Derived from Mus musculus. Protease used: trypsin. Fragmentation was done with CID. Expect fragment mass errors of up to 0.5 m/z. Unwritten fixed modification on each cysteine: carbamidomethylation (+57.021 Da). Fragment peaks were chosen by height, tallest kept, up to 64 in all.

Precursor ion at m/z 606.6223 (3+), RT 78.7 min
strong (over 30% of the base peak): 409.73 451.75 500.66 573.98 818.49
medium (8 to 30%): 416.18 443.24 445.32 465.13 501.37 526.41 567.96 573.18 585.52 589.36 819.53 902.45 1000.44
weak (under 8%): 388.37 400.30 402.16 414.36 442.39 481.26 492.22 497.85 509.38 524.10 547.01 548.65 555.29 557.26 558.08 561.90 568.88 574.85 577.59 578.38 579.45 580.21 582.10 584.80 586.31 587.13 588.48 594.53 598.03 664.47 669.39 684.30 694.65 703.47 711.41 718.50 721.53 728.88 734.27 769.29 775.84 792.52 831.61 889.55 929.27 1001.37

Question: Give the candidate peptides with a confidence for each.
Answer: S(ph)PPNPENIAPGYSGPLK (99%)

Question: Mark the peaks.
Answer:
y8(2+): 409.73
y4: 414.36
b8-H3PO4(2+): 416.18
y9(2+): 445.32
b9-H3PO4(2+): 451.75
b8(2+): 465.13
b9(2+): 500.66
y5: 501.37
b5: 573.18
precursor-H3PO4(3+): 573.98
y6: 664.47
b6-H2O: 684.30
y14(2+): 728.88
y8: 818.49
y8 M+1: 819.53
y9: 889.55
b9-H3PO4: 902.45
b9: 1000.44
b9 M+1: 1001.37

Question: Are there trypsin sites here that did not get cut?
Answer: Missed cleavages: none.

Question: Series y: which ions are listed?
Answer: y4, y5, y6, y8, y9 and y14.

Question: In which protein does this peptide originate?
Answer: Myozenin-2 (Myoz2, Q9JJW5), residues 116 to 132.